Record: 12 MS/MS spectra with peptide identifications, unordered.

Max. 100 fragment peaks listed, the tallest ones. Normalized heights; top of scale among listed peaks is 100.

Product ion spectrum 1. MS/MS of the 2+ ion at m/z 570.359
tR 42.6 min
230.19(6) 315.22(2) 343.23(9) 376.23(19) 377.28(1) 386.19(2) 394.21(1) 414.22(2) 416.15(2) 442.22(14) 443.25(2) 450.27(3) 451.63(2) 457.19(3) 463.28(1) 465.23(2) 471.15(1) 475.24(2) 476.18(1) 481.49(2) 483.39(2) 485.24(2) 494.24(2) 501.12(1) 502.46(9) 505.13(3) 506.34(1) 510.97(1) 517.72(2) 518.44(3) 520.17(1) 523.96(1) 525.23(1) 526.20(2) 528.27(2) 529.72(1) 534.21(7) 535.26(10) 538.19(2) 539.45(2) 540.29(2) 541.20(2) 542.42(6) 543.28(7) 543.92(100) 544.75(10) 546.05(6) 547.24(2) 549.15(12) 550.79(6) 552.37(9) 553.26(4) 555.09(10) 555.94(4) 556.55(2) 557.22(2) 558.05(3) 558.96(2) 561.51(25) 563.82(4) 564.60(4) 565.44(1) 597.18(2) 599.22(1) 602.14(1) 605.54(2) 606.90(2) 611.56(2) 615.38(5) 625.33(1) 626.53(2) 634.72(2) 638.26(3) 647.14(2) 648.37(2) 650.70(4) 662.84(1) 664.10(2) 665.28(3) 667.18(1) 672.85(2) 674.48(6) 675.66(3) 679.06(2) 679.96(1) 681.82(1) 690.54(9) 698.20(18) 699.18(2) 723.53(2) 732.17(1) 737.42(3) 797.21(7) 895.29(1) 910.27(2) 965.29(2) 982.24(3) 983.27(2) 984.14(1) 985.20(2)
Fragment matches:
  502.46 y(4)
  698.20 y(6) +PV
  343.23 b(1) +[TMT6plex]-L
  442.22 b(2) +V
  539.45 b(3) +P
  638.26 b(4) +V
  737.42 b(5) +V
  414.22 a(2)
  561.51 precursor-H2O²⁺
  443.25 b(2) M+1
  699.18 y(6) M+1
Best candidate: [TMT6plex]-LVPVVNNR (highly likely)

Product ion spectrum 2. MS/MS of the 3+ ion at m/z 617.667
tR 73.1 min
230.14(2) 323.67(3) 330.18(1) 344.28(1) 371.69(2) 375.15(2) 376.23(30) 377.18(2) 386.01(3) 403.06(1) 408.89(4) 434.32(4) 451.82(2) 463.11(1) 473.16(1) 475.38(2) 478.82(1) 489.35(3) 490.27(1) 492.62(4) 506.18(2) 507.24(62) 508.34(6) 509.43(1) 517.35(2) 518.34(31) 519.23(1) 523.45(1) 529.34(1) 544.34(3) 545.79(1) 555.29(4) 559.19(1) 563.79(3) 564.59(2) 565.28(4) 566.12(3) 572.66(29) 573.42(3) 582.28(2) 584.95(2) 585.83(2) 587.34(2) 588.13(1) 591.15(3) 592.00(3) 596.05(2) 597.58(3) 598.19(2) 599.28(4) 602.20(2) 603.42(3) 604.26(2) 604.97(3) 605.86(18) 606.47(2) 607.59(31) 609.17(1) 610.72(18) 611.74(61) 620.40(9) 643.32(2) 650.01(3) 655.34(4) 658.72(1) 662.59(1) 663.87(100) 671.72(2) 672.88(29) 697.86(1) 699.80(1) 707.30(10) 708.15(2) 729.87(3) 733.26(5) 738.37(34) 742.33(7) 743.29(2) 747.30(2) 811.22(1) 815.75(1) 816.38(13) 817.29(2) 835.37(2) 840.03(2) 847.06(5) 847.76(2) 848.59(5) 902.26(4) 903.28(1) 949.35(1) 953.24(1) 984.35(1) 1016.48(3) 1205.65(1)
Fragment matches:
  376.23 y(1) +K[TMT6plex]
  507.24 y(2) +M
  620.40 y(3) +L
  707.30 y(4) +S
  475.38 y(6)²⁺ +NQ
  555.29 y(7)²⁺ +C[Carbamidomethyl]
  604.97 y(8)²⁺ +V
  742.33 b(5)
  902.26 b(6) +C[Carbamidomethyl]
  1016.48 b(7) +N
  572.66 b(8)²⁺ +Q
  672.88 b(10)²⁺ +SL
  738.37 b(11)²⁺ +M
  563.79 b(8)-H2O²⁺
  607.59 b(9)-H2O²⁺
  663.87 b(10)-H2O²⁺
  611.74 precursor-H2O³⁺
  377.18 y(1) M+1
  508.34 y(2) M+1
  708.15 y(4) M+1
  743.29 b(5) M+1
  903.28 b(6) M+1
Best candidate: [TMT6plex]-EVANVC[Carbamidomethyl]NQSLMK[TMT6plex] (almost certain)

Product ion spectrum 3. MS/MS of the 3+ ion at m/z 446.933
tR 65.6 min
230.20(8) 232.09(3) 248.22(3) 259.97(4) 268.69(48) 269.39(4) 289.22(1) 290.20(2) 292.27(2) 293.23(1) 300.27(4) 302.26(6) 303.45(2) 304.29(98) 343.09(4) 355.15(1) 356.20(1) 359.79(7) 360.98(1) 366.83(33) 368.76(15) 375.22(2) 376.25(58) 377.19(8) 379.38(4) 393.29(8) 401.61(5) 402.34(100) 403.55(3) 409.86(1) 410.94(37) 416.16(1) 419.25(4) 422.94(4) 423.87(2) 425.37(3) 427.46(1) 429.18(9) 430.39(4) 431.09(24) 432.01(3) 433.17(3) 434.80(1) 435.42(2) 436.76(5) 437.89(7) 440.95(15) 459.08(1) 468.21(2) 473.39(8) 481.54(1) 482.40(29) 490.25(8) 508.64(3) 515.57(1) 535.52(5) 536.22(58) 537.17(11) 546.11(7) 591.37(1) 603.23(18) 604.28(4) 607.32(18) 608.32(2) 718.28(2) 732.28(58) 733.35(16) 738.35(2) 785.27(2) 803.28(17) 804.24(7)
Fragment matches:
  376.25 y(1) +K[TMT6plex]
  536.22 y(2) +C[Carbamidomethyl]
  268.69 y(2)²⁺
  607.32 y(3) +A
  304.29 y(3)²⁺
  368.76 y(4)²⁺ +E
  490.25 b(2) +[TMT6plex]-FL
  603.23 b(3) +L
  732.28 b(4) +E
  366.83 b(4)²⁺
  803.28 b(5) +A
  402.34 b(5)²⁺
  482.40 b(6)²⁺ +C[Carbamidomethyl]
  440.95 precursor-H2O³⁺
  537.17 y(2) M+1
  604.28 b(3) M+1
  608.32 y(3) M+1
  733.35 b(4) M+1
  804.24 b(5) M+1
Best candidate: [TMT6plex]-FLLEAC[Carbamidomethyl]K[TMT6plex] (highly likely)

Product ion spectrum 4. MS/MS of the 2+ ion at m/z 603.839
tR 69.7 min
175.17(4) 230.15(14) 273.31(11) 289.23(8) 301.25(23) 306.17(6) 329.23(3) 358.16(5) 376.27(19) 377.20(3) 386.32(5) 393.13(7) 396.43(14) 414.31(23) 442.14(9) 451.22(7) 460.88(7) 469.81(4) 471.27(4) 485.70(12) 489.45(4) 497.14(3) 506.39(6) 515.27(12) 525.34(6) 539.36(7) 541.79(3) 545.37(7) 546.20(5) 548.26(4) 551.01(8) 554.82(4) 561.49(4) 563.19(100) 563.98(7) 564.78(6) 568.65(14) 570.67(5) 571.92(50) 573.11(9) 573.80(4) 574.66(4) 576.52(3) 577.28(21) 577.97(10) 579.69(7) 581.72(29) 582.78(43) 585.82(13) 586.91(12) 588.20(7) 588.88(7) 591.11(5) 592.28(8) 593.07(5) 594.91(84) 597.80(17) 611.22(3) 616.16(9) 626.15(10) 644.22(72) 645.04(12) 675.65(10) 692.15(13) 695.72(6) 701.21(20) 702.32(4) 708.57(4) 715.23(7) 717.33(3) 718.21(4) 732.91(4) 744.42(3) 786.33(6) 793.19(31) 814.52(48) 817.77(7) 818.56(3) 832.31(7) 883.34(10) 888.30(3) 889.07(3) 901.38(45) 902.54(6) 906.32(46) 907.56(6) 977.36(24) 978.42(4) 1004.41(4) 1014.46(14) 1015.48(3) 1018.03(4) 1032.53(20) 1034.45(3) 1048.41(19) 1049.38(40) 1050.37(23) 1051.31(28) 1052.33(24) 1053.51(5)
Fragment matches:
  175.17 y(1) +R
  306.17 y(2) +M
  393.13 y(3) +S
  563.19 y(5) +GL
  692.15 y(6) +E
  793.19 y(7) +T
  906.32 y(8) +L
  301.25 b(1) +[TMT6plex]-A
  414.31 b(2) +L
  515.27 b(3) +T
  644.22 b(4) +E
  701.21 b(5) +G
  814.52 b(6) +L
  901.38 b(7) +S
  1032.53 b(8) +M
  888.30 y(8)-H2O
  497.14 b(3)-H2O
  626.15 b(4)-H2O
  883.34 b(7)-H2O
  1014.46 b(8)-H2O
  386.32 a(2)
  594.91 precursor-H2O²⁺
  645.04 b(4) M+1
  702.32 b(5) M+1
  902.54 b(7) M+1
  1015.48 b(8)-H2O M+1
Best candidate: [TMT6plex]-ALTEGLSMR (almost certain)

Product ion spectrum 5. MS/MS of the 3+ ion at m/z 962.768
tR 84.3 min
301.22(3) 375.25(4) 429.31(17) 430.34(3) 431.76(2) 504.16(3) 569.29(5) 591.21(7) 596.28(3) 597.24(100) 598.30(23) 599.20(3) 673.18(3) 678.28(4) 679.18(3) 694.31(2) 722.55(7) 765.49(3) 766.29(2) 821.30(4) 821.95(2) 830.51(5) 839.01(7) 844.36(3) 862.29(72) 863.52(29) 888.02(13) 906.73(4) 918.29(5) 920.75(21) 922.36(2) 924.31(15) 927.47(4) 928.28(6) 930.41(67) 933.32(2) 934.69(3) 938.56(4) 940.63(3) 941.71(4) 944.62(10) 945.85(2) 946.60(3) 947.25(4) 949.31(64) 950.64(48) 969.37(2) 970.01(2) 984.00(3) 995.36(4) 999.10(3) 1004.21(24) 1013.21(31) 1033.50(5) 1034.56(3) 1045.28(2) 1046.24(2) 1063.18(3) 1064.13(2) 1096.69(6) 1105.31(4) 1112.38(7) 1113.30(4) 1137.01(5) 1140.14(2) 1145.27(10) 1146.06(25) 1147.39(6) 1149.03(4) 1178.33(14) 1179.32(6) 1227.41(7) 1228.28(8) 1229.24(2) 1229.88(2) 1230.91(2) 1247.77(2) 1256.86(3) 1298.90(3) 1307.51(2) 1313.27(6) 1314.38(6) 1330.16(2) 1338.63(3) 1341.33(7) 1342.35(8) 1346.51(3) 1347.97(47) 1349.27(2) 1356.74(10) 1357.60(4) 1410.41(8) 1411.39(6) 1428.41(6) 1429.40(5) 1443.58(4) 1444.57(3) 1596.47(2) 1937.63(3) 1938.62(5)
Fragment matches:
  375.25 y(3) +TVR
  504.16 y(4) +E
  591.21 y(5) +S
  678.28 y(6) +S
  862.29 y(8) +PS
  949.31 y(9) +S
  1112.38 y(10) +Y
  1227.41 y(11) +D
  927.47 y(16)²⁺
  984.00 y(17)²⁺ +L
  1145.27 y(20)²⁺ +PPE
  301.22 b(1) +[TMT6plex]-A
  429.31 b(2) +Q
  597.24 b(4) +PA
  694.31 b(5) +P
  1033.50 b(8) +PEL
  888.02 b(14)²⁺
  1937.63 b(15) +Y
  969.37 b(15)²⁺
  1013.21 b(16)²⁺ +S
  1356.74 b(23)²⁺
  844.36 y(8)-H2O
  920.75 b(15)-H3PO4²⁺
  1347.97 b(23)-H2O²⁺
  569.29 a(4)
  1004.21 b(16)-H2O²⁺ or b(16)-NH3²⁺
  930.41 precursor-H3PO4³⁺
  430.34 b(2) M+1
  598.30 b(4) M+1
  1034.56 b(8) M+1
  1113.30 y(10) M+1
Best candidate: [TMT6plex]-AQPAPPELNS[Phospho]ESEDYSPSSSETVR (highly likely); or [TMT6plex]-AQPAPPELNSES[Phospho]EDYSPSSSETVR (less likely)

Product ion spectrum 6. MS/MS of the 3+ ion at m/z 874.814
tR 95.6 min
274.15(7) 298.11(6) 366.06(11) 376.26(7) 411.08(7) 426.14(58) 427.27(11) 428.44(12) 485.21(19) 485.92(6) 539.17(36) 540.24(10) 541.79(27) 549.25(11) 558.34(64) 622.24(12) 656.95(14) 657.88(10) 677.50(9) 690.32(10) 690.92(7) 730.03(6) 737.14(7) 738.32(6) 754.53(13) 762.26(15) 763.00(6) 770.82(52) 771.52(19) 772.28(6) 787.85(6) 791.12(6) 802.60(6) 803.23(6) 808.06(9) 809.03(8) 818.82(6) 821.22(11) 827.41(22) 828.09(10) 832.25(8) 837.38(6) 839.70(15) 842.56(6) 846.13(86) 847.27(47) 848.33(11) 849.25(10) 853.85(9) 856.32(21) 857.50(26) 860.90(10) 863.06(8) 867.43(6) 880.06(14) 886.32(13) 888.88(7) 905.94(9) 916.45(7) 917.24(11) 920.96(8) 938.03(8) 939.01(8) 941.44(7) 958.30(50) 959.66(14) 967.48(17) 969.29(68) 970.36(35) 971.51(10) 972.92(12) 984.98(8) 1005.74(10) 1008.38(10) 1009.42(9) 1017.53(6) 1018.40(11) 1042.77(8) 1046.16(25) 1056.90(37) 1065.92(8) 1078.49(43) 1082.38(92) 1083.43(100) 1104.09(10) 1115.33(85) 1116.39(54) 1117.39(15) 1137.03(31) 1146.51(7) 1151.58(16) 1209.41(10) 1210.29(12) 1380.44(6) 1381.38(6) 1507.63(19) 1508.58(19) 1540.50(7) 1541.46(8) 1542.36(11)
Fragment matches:
  846.13 y(5)
  917.24 y(6) +A
  1018.40 y(7) +T
  1115.33 y(8) +P
  558.34 y(8)²⁺
  622.24 y(9)²⁺ +Q
  1540.50 y(12) +PAE
  770.82 y(12)²⁺
  827.41 y(13)²⁺ +L
  856.32 b(6)
  969.29 b(7) +I
  1082.38 b(8) +L
  690.32 b(11)²⁺ +PAE
  1507.63 b(12) +Q
  754.53 b(12)²⁺
  888.88 b(15)²⁺ +PTA
  941.44 a(7)
  847.27 y(5) M+1
  970.36 b(7) M+1
  1116.39 y(8) M+1
  1508.58 b(12) M+1
  1541.46 y(12) M+1
Best candidate: [TMT6plex]-IEELAAILPAEQPTAPEEDK[TMT6plex] (highly likely)

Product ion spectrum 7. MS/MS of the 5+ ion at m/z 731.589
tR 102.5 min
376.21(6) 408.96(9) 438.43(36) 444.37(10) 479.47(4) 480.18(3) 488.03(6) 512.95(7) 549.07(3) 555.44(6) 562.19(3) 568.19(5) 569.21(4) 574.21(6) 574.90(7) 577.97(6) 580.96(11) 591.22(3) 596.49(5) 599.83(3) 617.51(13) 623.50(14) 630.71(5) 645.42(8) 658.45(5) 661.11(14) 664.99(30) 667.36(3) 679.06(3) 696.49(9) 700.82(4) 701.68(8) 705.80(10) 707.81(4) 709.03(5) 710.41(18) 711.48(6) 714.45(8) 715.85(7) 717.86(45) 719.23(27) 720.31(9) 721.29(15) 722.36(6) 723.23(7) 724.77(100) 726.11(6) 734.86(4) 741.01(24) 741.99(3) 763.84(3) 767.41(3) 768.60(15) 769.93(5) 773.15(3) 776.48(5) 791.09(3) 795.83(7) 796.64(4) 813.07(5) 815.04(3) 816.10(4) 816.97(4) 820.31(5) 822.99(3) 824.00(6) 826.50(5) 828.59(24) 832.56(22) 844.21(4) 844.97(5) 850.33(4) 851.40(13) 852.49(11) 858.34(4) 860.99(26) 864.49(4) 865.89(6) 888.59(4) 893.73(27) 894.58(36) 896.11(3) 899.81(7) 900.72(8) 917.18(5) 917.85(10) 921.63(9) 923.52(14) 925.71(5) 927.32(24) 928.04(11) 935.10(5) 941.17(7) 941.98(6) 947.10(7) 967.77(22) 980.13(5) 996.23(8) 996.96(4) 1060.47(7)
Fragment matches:
  376.21 y(1) +K[TMT6plex]
  719.23 y(4) +PDM
  438.43 y(5)²⁺ +R
  580.96 y(7)²⁺ +WV
  717.86 y(9)²⁺ +NC[Carbamidomethyl]
  768.60 y(10)²⁺ +T
  832.56 y(11)²⁺ +Q
  860.99 y(12)²⁺ +G
  623.50 y(13)³⁺ +F
  923.52 y(21)³⁺
  664.99 b(10)²⁺
  828.59 b(13)²⁺ +PET
  967.77 b(15)²⁺ +MF
  661.11 y(8)²⁺ or y(14)-H2O³⁺
  720.31 y(4) M+1
Best candidate: [TMT6plex]-NIFLVAATLRPETMFGQTNC[Carbamidomethyl]WVRPDMK[TMT6plex] (almost certain)

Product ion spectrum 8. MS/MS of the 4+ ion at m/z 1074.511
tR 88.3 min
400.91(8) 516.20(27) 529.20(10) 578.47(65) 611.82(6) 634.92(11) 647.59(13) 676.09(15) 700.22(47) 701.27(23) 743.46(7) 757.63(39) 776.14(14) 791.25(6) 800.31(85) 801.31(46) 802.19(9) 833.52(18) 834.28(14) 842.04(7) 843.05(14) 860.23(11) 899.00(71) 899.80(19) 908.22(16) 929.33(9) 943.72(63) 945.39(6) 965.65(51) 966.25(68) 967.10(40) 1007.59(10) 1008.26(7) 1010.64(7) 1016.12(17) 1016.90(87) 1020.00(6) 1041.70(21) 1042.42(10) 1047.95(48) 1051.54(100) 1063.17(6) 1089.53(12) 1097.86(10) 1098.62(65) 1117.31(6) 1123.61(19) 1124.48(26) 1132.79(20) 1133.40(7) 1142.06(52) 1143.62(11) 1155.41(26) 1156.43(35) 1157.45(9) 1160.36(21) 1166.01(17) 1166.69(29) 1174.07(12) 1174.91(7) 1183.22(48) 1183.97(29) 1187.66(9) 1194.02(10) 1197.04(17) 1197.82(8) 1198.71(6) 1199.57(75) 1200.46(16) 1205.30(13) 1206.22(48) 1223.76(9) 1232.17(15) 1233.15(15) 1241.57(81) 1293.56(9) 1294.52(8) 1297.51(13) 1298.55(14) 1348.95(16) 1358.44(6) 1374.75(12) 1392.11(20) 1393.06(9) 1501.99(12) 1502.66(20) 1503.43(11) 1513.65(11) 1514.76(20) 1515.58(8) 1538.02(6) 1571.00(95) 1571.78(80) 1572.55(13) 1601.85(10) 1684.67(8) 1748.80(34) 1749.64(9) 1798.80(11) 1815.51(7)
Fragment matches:
  529.20 y(4)
  800.31 y(7) +PSS
  400.91 y(7)²⁺
  929.33 y(8) +E
  1155.41 y(10) +PE
  578.47 y(10)²⁺
  634.92 y(11)²⁺ +L
  791.25 y(14)²⁺ +PSE
  1097.86 y(19)²⁺
  1297.51 y(23)²⁺
  1392.11 y(25)²⁺ +ST
  1501.99 y(27)²⁺ +GY
  1601.85 y(29)²⁺ +EA
  1798.80 y(33)²⁺
  1199.57 y(33)³⁺
  516.20 b(3) +[TMT6plex]-ASQ
  700.22 b(5) +PS
  965.65 b(8) +PPA
  611.82 b(10)²⁺ +QE
  1293.56 b(11) +A
  1513.65 b(13) +GY
  1183.22 b(21)²⁺
  1571.00 b(28)²⁺
  1748.80 b(31)²⁺ +PEE
  1684.67 b(15)-NH3
  1123.61 b(20)-H2O²⁺
  1174.07 b(21)-H2O²⁺
  1132.79 b(20)²⁺ or y(20)-H2O²⁺
  701.27 b(5) M+1
  801.31 y(7) M+1
  1294.52 b(11) M+1
Best candidate: [TMT6plex]-ASQPSPPAQEAGYSTLAQSYTPDHPSELPEEPSSPQER (almost certain)

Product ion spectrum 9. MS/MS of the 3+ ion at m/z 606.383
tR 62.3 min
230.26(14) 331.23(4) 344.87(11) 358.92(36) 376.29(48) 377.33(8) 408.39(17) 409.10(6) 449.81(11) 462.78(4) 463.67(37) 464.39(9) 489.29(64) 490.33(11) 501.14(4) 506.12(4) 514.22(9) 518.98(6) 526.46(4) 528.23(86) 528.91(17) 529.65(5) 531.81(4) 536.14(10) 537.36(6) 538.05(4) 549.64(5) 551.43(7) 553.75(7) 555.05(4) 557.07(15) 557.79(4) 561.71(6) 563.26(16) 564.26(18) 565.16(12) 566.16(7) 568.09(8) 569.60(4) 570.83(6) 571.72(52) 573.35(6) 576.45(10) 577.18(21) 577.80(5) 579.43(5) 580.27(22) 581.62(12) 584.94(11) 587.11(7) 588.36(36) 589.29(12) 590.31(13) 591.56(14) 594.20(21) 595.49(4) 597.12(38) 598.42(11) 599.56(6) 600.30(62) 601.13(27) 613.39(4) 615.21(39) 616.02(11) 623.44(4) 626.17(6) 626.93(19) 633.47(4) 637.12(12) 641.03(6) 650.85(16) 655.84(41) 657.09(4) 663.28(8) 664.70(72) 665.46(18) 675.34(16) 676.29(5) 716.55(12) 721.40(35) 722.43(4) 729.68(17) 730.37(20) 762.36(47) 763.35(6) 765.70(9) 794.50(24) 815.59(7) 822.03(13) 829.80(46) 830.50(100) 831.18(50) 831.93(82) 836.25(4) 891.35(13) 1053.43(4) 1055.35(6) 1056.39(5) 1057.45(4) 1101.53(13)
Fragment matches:
  376.29 y(1) +K[TMT6plex]
  489.29 y(2) +I
  588.36 y(3) +V
  675.34 y(4) +S
  762.36 y(5) +S
  891.35 y(6) +E
  1101.53 y(8) +PI
  551.43 y(8)²⁺
  730.37 y(9)²⁺ +K[TMT6plex]
  716.55 b(2) +[TMT6plex]-EK[TMT6plex]
  463.67 b(4)²⁺ +PI
  528.23 b(5)²⁺ +E
  571.72 b(6)²⁺ +S
  615.21 b(7)²⁺ +S
  664.70 b(8)²⁺ +V
  721.40 b(9)²⁺ +I
  655.84 b(8)-H2O²⁺
  331.23 a(1)
  358.92 b(2)²⁺ or b(1)
  600.30 precursor-H2O³⁺
  377.33 y(1) M+1
  490.33 y(2) M+1
  589.29 y(3) M+1
  676.29 y(4) M+1
  763.35 y(5) M+1
Best candidate: [TMT6plex]-EK[TMT6plex]PIESSVIK[TMT6plex] (almost certain)

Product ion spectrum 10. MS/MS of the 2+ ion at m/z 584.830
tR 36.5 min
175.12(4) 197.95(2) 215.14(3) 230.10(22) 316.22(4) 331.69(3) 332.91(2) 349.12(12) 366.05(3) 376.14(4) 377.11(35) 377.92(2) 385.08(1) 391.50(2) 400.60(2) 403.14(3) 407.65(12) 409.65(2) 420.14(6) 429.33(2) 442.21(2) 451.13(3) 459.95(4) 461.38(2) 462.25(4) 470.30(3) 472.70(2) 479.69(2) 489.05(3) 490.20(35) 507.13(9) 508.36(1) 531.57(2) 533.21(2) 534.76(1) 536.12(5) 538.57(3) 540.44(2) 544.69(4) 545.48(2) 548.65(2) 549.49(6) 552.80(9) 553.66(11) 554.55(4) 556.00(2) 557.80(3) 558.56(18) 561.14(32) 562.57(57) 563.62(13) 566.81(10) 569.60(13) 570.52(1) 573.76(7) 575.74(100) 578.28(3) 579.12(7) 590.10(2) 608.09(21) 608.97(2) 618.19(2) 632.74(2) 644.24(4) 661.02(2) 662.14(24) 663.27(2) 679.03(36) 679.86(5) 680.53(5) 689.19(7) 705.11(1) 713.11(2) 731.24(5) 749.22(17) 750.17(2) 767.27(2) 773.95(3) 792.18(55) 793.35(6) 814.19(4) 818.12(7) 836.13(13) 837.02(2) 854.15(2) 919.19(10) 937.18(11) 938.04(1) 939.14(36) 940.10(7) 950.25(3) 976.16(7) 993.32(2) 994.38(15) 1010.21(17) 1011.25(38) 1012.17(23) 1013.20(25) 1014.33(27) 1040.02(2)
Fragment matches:
  420.14 y(4)
  507.13 y(5) +S
  608.09 y(6) +T
  679.03 y(7) +A
  792.18 y(8) +L
  377.11 b(1) +[TMT6plex]-F
  490.20 b(2) +L
  561.14 b(3) +A
  662.14 b(4) +T
  749.22 b(5) +S
  836.13 b(6) +S
  937.18 b(7) +T
  994.38 b(8) +G
  489.05 y(5)-H2O
  644.24 b(4)-H2O
  731.24 b(5)-H2O
  919.19 b(7)-H2O
  349.12 a(1)
  462.25 a(2)
  533.21 a(3)
  575.74 precursor-H2O²⁺
  377.92 b(1) M+1
  608.97 y(6) M+1
  663.27 b(4) M+1
  679.86 y(7) M+1
  750.17 b(5) M+1
  793.35 y(8) M+1
  837.02 b(6) M+1
  938.04 b(7) M+1
Best candidate: [TMT6plex]-FLATSSTGR (almost certain)

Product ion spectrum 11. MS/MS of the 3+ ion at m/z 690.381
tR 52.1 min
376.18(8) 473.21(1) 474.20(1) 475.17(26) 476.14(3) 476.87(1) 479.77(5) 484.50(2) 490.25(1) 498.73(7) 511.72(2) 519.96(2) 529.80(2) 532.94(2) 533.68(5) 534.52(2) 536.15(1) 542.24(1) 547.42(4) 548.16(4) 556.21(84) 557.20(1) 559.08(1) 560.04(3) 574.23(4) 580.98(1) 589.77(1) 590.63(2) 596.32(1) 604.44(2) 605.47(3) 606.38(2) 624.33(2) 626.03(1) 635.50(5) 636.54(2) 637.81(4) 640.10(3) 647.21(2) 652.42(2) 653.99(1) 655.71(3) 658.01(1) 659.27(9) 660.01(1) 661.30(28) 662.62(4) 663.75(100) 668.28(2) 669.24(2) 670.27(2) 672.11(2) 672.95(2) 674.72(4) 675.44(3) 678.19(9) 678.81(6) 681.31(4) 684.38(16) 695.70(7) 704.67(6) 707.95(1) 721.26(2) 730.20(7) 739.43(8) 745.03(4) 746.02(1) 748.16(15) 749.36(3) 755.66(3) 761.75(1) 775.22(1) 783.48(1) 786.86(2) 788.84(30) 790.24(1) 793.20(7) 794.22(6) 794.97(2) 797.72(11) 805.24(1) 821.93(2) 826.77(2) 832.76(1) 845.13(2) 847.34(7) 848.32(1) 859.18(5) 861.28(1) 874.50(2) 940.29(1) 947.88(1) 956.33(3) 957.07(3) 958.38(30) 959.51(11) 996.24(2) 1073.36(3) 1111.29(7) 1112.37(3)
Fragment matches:
  376.18 y(1) +K[TMT6plex]
  475.17 y(2) +V
  574.23 y(3) +V
  958.38 y(7)
  1073.36 y(8) +D
  859.18 b(6)
  1111.29 b(8) +HD
  704.67 b(11)²⁺ +PLS
  797.72 b(13)²⁺ +SV
  847.34 b(14)²⁺ +V
  739.43 b(12)-H2O²⁺
  788.84 b(13)-H2O²⁺
  556.21 b(8)²⁺ or y(3)-H2O
  661.30 y(4) or b(10)²⁺
  748.16 y(5) or b(12)²⁺
  684.38 precursor-H2O³⁺
  476.14 y(2) M+1
  959.51 y(7) M+1
  1112.37 b(8) M+1
Best candidate: [TMT6plex]-SLEGENHDPLSSVVK[TMT6plex] (almost certain)

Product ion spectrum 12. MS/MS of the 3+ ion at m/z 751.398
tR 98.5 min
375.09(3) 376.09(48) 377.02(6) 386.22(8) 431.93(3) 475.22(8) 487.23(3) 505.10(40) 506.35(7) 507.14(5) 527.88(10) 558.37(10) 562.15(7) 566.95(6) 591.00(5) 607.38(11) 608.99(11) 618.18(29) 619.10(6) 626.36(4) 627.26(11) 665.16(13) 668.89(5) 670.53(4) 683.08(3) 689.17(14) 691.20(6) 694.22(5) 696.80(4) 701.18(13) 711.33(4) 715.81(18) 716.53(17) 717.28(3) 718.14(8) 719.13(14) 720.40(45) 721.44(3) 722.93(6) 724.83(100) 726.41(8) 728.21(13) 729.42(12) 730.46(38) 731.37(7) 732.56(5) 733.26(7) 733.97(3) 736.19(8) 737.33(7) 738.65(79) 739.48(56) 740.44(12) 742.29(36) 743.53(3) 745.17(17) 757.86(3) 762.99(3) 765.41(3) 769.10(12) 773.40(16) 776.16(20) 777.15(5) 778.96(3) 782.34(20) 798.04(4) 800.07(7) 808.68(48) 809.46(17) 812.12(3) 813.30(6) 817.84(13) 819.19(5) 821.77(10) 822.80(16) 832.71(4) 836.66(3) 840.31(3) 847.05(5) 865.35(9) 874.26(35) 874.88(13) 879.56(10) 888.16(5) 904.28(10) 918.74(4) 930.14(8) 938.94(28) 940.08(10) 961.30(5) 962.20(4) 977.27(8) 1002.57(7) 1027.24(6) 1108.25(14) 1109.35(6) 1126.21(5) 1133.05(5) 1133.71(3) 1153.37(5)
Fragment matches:
  376.09 y(1) +K[TMT6plex]
  505.10 y(2) +E
  618.18 y(3) +L
  689.17 y(4) +A
  776.16 y(5) +S
  961.30 y(7) +NA
  819.19 y(13)²⁺
  728.21 b(5)
  738.65 b(12)²⁺
  782.34 b(13)²⁺ +S
  817.84 b(14)²⁺ +A
  874.26 b(15)²⁺ +L
  938.94 b(16)²⁺ +E
  773.40 b(13)-H2O²⁺
  808.68 b(14)-H2O²⁺
  865.35 b(15)-H2O²⁺
  745.17 precursor-H2O³⁺
  377.02 y(1) M+1
  619.10 y(3) M+1
  777.15 y(5) M+1
  962.20 y(7) M+1
Best candidate: [TMT6plex]-NIASIC[Carbamidomethyl]NMGTNASALEK[TMT6plex] (highly likely)

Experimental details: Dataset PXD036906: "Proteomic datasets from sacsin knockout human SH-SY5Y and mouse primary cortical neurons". The biological material was derived from Mus musculus. Digest: trypsin. Precursors were fragmented using CID. Fragment masses are of low resolution, good to about 0.5 m/z.